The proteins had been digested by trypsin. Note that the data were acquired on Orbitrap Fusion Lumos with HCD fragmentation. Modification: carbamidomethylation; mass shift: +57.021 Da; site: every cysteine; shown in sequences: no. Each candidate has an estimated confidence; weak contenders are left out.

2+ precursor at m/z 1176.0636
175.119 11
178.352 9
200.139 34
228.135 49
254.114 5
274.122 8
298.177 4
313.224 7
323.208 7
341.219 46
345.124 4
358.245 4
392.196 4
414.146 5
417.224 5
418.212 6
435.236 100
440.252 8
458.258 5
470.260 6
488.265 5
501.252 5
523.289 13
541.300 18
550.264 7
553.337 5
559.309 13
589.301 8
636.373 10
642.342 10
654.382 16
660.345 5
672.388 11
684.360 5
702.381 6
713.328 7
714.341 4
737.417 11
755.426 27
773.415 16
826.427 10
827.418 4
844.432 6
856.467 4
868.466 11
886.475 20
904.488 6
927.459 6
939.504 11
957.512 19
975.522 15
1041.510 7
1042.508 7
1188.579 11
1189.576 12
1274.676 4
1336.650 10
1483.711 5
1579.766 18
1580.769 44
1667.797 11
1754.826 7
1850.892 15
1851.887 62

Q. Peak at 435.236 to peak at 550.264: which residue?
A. Gap: 115.028 | Match: aspartate (D) | Residue mass: 115.027

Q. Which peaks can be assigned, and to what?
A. y3 (435.24); b2 (228.14); b3 (341.22); a2 (200.14); y12 (1579.77); y15 (1850.89); y9 isotope (1189.58); y9 (1188.58); y1 (175.12); y8 isotope (1042.51); a3 (313.22); y5 (713.33); y8 (1041.51); y4 (550.26); b3-H2O (323.21); y7 (927.46); y3-NH3 (418.21); y3-H2O (417.22); b4 (501.25); int. PFF (392.20); int. CPS (345.12)

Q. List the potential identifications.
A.
1. NLLCPSSPFFFNTLYDPYR (prob. 0.99)

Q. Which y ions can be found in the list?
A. y1, y3, y4, y5, y7, y8, y9, y12 and y15.

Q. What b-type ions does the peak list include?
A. b2, b3 and b4.

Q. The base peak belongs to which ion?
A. m/z 435.236 is labelled y3, which refers to the last 3 residues (PYR), charge 1+.

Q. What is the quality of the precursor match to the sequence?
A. Calculation gives m/z 1176.0619, hence an error of +1.4 ppm.